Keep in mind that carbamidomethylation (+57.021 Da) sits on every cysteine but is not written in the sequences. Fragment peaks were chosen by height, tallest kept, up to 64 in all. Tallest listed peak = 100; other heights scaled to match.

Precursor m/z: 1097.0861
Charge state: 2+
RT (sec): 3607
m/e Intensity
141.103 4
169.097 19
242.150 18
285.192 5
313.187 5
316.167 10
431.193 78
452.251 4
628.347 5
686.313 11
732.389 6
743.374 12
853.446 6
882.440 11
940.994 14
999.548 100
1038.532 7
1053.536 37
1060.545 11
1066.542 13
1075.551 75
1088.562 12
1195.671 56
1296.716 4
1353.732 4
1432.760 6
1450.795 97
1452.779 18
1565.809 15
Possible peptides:
- LAGAPAFDPGTPVPGLTQDQLK | probable
Elemental formula: C99H157N25O31; Mass error: +4.5 ppm; Matched intensity: 71%; Species: Brucella abortus; Neutral mass: 2192.158 Da; Residues the ladder does not order: L1-G3, P5-F7, P12-V13, P14-L16, T17-K22
Peak assignments:
141.103 → AP-CO internal
169.097 → AP internal
242.150 → b3
285.192 → a4
313.187 → b4
316.167 → PAF internal
431.193 → PAFD internal
452.251 → PGTPV internal
628.347 → b7
732.389 → y6
743.374 → b8
940.994 → y18 2+
999.548 → y9
1088.562 → p-NH3 2+
1195.671 → y11
1296.716 → y12
1353.732 → y13
1450.795 → y14
1565.809 → y15

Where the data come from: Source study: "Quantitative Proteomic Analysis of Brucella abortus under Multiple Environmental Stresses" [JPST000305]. Species: Brucella abortus. Proteolysis: trypsin. Data acquired on Q Exactive.